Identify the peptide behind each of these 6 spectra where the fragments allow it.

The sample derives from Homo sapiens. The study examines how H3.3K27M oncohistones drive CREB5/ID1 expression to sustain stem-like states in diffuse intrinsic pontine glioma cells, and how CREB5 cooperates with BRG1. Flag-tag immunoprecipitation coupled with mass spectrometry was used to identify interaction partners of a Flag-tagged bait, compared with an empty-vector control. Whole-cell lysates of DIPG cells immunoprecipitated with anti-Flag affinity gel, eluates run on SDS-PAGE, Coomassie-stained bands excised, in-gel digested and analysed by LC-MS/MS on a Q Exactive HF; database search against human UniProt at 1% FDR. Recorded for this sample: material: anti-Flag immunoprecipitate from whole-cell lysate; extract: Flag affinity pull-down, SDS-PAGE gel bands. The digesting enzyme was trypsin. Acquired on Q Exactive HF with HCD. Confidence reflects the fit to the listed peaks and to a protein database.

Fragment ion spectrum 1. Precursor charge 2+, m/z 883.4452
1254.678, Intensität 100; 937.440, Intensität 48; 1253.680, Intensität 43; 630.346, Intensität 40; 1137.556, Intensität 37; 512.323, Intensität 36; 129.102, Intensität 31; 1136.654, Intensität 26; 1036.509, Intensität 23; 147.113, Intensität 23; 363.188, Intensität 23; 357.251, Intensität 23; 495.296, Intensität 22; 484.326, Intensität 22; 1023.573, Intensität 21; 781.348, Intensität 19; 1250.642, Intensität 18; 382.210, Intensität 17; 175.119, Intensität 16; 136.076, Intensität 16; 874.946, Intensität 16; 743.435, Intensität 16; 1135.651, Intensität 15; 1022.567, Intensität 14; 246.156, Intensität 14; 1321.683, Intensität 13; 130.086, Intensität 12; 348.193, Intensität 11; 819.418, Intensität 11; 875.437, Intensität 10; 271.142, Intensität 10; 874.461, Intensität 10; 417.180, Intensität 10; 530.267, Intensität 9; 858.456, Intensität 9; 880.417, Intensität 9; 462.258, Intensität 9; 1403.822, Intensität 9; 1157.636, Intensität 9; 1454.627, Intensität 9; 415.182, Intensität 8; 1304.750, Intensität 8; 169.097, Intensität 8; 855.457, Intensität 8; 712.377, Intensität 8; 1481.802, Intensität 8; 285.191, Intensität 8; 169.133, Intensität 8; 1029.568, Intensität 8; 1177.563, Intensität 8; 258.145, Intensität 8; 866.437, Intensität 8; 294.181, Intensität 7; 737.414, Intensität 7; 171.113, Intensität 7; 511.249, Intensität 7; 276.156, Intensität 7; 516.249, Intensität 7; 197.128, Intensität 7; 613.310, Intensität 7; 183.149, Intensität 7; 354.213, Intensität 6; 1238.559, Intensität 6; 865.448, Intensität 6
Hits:
1. VPTM[Oxidation]ALTVGVGTVM[Dioxidation]DAR	probable, 85%
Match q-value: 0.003
Peak labels: 169.13 -> a2, 175.12 -> y1, 197.13 -> b2, 246.16 -> y2, 258.15 -> internal TVG, 417.18 -> internal PTM[Oxidation]A, 516.25 -> b5, 530.27 -> internal PTM[Oxidation]AL, 712.38 -> b7-H2O, 781.35 -> y7, 880.42 -> y8, 937.44 -> y9, 1036.51 -> y10, 1137.56 -> y11, 1250.64 -> y12, 1321.68 -> y13

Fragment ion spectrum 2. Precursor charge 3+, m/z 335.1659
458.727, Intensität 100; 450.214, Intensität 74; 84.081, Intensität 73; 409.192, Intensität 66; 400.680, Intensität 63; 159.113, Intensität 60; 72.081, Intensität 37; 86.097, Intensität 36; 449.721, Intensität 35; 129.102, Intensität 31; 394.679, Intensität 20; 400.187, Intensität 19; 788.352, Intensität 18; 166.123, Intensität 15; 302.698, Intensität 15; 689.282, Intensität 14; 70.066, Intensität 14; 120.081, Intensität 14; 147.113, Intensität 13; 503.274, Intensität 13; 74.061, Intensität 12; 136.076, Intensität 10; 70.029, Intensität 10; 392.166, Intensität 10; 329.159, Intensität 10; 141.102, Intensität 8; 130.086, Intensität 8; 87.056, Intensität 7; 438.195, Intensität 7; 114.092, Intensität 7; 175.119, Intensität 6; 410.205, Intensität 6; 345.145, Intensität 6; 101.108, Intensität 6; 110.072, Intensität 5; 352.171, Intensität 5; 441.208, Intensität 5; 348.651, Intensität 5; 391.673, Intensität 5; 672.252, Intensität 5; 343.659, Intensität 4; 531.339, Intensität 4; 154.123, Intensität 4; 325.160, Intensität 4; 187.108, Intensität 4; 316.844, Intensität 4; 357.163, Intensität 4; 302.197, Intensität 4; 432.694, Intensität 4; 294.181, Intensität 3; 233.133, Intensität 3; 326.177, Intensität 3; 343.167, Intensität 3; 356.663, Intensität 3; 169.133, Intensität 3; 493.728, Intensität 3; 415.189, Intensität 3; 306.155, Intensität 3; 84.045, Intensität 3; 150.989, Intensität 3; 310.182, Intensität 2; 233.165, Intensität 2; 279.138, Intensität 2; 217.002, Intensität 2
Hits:
1. SVNELIYK + a calcium ion in place of two protons (+37.947 Da) (site open)	likely, 80%
Peak labels: 72.08 -> imm. V, 74.06 -> y1++, 84.08 -> imm. K-NH3, 86.10 -> imm. L/I, 87.06 -> imm. N, 101.11 -> imm. K, 129.10 -> y1-H2O, 130.09 -> y1-NH3, 136.08 -> imm. Y, 147.11 -> y1, 159.11 -> a2, 187.11 -> b2, 306.16 -> y7+++, 329.16 -> p-H2O+++, 343.17 -> y5-H2O++, 343.66 -> y5-NH3++, 352.17 -> y5++, 400.19 -> y6-H2O++, 400.68 -> y6-NH3++, 409.19 -> y6++, 449.72 -> y7-H2O++, 450.21 -> y7-NH3++, 458.73 -> y7++

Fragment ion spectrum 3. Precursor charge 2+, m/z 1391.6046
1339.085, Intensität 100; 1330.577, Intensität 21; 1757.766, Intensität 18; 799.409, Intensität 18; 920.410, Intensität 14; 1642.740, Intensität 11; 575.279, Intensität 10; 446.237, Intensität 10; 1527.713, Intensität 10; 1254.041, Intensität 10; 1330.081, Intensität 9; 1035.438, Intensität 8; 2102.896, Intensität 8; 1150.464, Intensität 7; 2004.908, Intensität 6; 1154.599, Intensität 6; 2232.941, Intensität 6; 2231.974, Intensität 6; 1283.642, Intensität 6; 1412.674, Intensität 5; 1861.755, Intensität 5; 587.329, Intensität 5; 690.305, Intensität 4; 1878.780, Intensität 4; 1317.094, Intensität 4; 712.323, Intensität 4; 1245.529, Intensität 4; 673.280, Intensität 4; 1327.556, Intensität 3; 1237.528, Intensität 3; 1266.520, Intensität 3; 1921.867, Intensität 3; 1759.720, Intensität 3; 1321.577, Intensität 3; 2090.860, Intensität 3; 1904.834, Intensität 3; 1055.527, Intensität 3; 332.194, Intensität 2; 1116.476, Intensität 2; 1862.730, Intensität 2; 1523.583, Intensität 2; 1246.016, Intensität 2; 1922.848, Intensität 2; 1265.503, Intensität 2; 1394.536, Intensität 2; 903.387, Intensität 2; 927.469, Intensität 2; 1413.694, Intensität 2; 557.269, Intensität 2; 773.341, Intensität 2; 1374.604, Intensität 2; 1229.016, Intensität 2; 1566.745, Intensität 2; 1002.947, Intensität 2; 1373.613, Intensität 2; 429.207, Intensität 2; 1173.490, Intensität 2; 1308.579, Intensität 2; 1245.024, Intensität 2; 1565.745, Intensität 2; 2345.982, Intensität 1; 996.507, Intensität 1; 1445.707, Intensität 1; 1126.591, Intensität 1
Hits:
1. VAPYRPDQQVEEDDDFMDENQGKG	probable, 90%
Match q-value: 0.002; Cleavage: one end was not made by the enzyme
Peak labels: 587.33 -> b5, 799.41 -> b7, 927.47 -> b8, 1055.53 -> b9, 1154.60 -> b10, 1283.64 -> b11, 1412.67 -> b12, 1527.71 -> b13, 1642.74 -> b14, 1757.77 -> b15, 1904.83 -> b16

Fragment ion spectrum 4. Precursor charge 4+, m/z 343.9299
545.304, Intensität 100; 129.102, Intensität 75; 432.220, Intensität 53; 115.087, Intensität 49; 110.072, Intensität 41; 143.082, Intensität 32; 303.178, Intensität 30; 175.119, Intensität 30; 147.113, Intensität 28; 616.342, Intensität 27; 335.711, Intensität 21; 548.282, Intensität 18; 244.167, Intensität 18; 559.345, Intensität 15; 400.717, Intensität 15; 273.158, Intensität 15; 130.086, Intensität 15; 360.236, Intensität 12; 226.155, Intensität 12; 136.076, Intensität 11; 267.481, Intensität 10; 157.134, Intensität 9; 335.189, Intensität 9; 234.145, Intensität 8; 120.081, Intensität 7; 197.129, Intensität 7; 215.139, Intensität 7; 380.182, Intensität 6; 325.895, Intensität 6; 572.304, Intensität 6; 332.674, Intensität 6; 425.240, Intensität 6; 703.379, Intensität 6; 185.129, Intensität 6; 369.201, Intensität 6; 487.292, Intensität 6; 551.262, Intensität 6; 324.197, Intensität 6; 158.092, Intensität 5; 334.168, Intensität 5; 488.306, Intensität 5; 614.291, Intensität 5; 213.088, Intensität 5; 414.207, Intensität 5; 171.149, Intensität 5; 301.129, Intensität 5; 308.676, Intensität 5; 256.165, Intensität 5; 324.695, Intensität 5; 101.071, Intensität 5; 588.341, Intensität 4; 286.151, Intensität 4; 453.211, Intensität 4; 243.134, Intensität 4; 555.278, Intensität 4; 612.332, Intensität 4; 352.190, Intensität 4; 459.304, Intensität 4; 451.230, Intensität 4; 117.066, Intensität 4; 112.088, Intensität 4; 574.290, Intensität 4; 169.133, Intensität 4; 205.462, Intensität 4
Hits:
1. [Carbamidomethyl]-SKYHPDEVGKR	likely, 65%
2. ALQQEQEIEQR with an M+1 precursor	unlikely, 10%
The evidence is split between these peptides.
Peak labels for the leading candidate: 110.07 -> imm. H, 112.09 -> imm. R-NH3, 117.07 -> a1, 136.08 -> imm. Y, 158.09 -> y1-NH3, 175.12 -> y1, 267.48 -> y7+++, 273.16 -> b2, 352.19 -> y6++, 360.24 -> y3, 400.72 -> y7++, 459.30 -> y4, 588.34 -> y5, 703.38 -> y6

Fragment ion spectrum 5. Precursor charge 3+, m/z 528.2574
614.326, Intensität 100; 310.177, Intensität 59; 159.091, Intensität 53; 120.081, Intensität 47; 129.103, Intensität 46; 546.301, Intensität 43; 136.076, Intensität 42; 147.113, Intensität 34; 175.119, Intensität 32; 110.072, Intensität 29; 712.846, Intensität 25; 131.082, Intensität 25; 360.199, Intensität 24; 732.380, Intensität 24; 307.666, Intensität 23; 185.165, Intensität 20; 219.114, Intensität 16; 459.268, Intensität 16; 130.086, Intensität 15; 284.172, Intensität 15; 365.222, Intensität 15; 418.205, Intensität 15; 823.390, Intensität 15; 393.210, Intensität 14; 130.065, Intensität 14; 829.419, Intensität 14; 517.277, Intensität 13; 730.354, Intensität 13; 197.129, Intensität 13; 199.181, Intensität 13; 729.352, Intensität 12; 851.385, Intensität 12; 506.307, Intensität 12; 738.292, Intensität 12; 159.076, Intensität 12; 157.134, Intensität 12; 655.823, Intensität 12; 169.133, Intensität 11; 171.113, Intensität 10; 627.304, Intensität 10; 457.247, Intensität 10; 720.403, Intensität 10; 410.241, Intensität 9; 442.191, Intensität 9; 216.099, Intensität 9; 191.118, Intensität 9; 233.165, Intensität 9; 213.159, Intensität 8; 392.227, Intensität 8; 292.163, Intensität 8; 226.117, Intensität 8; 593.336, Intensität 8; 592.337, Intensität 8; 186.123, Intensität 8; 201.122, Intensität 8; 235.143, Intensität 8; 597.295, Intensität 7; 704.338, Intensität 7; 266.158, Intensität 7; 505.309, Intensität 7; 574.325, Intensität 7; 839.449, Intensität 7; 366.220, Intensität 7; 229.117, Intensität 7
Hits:
1. SANSELGGIWSVGQR, carrying a sodium ion in place of a proton (+21.982 Da) at an undetermined site	probable, 90%
Peak labels: 131.08 -> a2, 159.08 -> b2, 159.09 -> imm. W, 175.12 -> y1, 360.20 -> y3, 459.27 -> y4, 546.30 -> y5, 655.82 -> y12++, 704.34 -> y13-NH3++, 712.85 -> y13++, 732.38 -> y6, 738.29 -> b8, 823.39 -> a9, 851.39 -> b9

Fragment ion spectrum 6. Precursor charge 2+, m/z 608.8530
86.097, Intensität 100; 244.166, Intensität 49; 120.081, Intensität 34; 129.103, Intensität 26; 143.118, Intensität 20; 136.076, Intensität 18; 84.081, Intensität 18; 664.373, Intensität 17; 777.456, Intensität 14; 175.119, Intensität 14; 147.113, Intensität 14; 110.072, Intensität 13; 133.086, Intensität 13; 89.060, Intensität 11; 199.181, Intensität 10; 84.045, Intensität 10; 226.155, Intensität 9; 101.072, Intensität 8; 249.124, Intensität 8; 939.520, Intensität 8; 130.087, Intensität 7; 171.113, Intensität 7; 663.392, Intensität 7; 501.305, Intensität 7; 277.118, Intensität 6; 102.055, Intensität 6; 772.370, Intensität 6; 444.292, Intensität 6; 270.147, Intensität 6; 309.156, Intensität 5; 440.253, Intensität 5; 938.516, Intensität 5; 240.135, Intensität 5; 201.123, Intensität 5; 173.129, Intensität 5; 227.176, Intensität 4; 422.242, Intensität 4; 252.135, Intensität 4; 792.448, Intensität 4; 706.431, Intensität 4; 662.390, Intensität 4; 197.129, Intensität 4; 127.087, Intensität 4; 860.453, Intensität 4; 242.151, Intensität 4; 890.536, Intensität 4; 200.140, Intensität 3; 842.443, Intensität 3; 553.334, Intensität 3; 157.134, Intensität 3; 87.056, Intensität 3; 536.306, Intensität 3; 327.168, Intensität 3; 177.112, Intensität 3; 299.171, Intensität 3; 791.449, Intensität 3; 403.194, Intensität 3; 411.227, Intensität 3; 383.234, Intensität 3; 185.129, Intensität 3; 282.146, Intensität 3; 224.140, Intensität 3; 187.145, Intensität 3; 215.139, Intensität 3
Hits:
1. GLSS[Dehydrated]LLYGSIPK	possible, 50%
2. GLS[Dehydrated]SLLYGSIPK	possible, 40%
The peaks do not settle the modification site.
Peak labels for the leading candidate: 84.08 -> imm. K-NH3, 86.10 -> imm. L/I, 129.10 -> y1-H2O, 130.09 -> y1-NH3, 136.08 -> imm. Y, 143.12 -> a2, 147.11 -> y1, 171.11 -> b2, 173.13 -> internal LS-CO, 199.18 -> internal LL-CO, 201.12 -> internal LS, 226.16 -> y2-H2O, 227.18 -> internal LL, 240.14 -> b3-H2O, 244.17 -> y2, 252.14 -> internal LSS[Dehydrated]-H2O, 270.15 -> internal LSS[Dehydrated], 299.17 -> a4, 309.16 -> b4-H2O, 327.17 -> b4, 422.24 -> b5-H2O, 440.25 -> b5, 501.31 -> y5, 553.33 -> b6, 664.37 -> y6, 777.46 -> y7, 842.44 -> b9-H2O, 860.45 -> b9, 890.54 -> y8